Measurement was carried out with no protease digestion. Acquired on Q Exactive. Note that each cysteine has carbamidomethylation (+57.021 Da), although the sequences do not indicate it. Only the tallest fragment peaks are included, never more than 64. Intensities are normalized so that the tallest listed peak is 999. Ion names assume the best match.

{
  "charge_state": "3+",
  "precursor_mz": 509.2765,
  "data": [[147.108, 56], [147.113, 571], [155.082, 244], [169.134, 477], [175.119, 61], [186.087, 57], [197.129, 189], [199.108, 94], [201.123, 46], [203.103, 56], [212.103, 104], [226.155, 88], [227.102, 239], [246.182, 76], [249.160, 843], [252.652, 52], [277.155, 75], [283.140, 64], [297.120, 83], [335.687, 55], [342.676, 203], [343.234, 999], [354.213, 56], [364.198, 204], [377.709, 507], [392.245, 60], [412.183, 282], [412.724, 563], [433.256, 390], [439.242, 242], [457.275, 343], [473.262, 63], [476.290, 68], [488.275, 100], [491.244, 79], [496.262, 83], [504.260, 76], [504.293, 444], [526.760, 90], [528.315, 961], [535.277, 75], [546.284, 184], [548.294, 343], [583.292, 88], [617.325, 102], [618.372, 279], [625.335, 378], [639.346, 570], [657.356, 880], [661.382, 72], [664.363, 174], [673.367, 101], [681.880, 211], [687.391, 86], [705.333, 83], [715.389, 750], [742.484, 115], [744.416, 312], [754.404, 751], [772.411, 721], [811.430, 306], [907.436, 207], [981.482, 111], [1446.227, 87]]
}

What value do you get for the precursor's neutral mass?
1524.808 Da, found by subtracting 1.00728 from the m/z and multiplying the difference by 3.

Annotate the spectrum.
147.113: y_1 +K
246.182: y_2 +V
343.234: y_3 +P
457.275: y_4 +N
528.315: y_5 +A
657.356: y_6 +E
754.404: y_7 +P
377.709: y_7^2
811.430: y_8 +G
625.335: y_12^2
681.880: y_13^2 +I
277.155: b_2 +YI
433.256: b_3 +R
504.293: b_4 +A
252.652: b_4^2
715.389: b_6 +PN
772.411: b_7 +G
535.277: b_10^2 +PEA
639.346: y_6-18
673.367: y_13-17^2
981.482: b_9-17
491.244: b_9-17^2
526.760: b_10-17^2
583.292: b_11-18^2
249.160: a_2
687.391: a_6
744.416: a_7
155.082: GP internal
169.134: PV-28 internal
186.087: AN internal
197.129: PV internal
199.108: PE-28 internal
212.103: PN internal
227.102: PE internal
283.140: APN internal
412.183: PEAN internal
439.242: RAPN internal

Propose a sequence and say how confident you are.
YIRAPNGPEANPVK (99%)

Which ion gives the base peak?
m/z 343.234 corresponds to y_3, i.e. the last 3 residues (PVK), charge 1+.

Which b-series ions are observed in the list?
b2, b3, b4, b6, b7 and b10.

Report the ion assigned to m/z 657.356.
The ion y_6 gives the peak at m/z 657.356; it corresponds to the last 6 residues (EANPVK), charge 1+.

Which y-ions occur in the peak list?
y1, y2, y3, y4, y5, y6, y7, y8, y12 and y13.